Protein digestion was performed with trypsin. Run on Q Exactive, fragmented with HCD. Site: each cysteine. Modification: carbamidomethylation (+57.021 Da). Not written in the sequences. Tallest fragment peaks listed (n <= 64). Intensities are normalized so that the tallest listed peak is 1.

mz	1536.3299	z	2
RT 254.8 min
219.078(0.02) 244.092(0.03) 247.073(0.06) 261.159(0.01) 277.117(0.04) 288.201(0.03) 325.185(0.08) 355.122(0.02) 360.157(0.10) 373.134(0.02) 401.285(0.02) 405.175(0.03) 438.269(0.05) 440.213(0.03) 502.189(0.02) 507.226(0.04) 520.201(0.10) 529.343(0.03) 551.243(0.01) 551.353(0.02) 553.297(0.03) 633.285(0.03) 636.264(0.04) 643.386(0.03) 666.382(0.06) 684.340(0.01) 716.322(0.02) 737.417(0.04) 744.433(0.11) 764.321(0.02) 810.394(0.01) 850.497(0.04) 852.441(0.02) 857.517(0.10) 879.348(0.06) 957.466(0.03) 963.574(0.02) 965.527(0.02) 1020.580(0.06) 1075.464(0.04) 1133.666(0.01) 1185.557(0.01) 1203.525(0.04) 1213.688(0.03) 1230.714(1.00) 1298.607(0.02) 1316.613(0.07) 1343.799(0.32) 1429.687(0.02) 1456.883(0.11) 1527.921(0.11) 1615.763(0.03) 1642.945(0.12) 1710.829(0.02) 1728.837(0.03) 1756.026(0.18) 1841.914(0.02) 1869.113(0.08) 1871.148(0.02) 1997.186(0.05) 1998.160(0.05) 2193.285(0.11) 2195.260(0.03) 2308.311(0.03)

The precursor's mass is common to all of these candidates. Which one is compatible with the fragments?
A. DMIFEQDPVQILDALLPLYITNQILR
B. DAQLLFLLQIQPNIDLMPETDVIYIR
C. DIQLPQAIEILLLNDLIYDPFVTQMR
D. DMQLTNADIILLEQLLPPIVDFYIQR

The answer is A.

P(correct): 99%
Interpreted peaks: 288.201 (y2); 401.285 (y3); 529.343 (y4); 643.386 (y5); 744.433 (y6); 857.517 (y7); 1020.580 (y8); 1133.666 (y9); 1230.714 (y10); 1343.799 (y11); 1456.883 (y12); 1527.921 (y13); 1642.945 (y14); 1756.026 (y15); 1869.113 (y16); 1997.186 (y17); 2193.285 (y19); 2308.311 (y20); 247.073 (b2); 360.157 (b3); 507.226 (b4); 636.264 (b5); 764.321 (b6); 879.348 (b7); 1075.464 (b9); 1203.525 (b10); 1316.613 (b11); 1429.687 (b12); 1615.763 (b14); 1728.837 (b15); 1841.914 (b16); 1213.688 (y10-NH3); 1298.607 (b11-H2O); 1710.829 (b15-H2O); 219.078 (a2); 244.092 (int QD); 261.159 (int IF); 277.117 (int FE); 325.185 (int PVQ); 355.122 (int EQD-H2O); 373.134 (int EQD); 405.175 (int FEQ); 438.269 (int PVQI); 440.213 (int QDPV); 520.201 (int FEQD); 551.353 (int PVQIL); 666.382 (int PVQILD)